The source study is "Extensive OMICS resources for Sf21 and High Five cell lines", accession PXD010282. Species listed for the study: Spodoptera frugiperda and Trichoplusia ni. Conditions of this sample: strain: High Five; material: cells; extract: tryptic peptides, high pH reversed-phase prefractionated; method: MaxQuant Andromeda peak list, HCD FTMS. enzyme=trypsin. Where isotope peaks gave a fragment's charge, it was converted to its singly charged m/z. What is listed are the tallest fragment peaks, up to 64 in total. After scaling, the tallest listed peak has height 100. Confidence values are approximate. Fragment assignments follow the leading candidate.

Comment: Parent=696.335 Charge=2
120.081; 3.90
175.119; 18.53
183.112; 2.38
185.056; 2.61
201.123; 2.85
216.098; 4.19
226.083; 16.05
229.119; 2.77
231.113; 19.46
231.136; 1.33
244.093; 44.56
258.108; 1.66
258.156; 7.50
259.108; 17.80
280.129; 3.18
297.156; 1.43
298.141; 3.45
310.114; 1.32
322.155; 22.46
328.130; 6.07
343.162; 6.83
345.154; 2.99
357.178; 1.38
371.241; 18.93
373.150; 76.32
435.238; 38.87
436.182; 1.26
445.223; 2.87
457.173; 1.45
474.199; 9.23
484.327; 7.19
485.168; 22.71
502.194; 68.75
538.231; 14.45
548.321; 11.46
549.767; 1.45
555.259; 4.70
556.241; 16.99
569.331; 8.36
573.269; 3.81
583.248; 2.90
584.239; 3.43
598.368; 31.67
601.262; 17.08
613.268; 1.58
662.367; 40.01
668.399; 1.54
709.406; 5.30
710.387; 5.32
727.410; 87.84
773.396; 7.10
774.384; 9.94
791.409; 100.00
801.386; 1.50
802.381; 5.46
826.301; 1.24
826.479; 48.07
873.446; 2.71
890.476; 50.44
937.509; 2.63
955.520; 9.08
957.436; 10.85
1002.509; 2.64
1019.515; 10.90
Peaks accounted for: y1 = 175.119 | y2 = 322.155 | y3 = 435.238 | y4 = 548.321 | y5 = 662.367 | y6 = 791.409 | y7 = 890.476 | y8 = 1019.515 | b2 = 259.108 | b3 = 373.150 | b4 = 502.194 | b5 = 601.262 | b8 = 957.436 | y2-CH4SO = 258.156 | y3-CH4SO = 371.241 | y4-CH4SO = 484.327 | y5-CH4SO = 598.368 | y6-CH4SO = 727.410 | y6-H2O = 773.396 | y6-NH3 = 774.384 | y7-CH4SO = 826.479 | y7-NH3 = 873.446 | y8-CH4SO = 955.520 | b4-NH3 = 485.168 | b5-H2O = 583.248 | b5-NH3 = 584.239 | a2 = 231.113 | a3 = 345.154 | a4 = 474.199 | a5 = 573.269 | int. EV-CO = 201.123 | int. NE-CO = 216.098 | int. NE-H2O = 226.083 | int. EV = 229.119 | int. NE = 244.093 | int. NEV = 343.162 | int. ENI = 357.178 | imm. F = 120.081
Top hit: (-17.03)-QFNEVENIIM(+15.99)R
Estimated probability: 99%
Alternatives: none in contention
Modifications: cyclisation to pyroglutamate on the N-terminus and oxidation on M10
Formula: C60H94N16O20S
Monoisotopic mass: 1390.6551 Da
Taxon: Trichoplusia ni
Observed mass: 1390.655 Da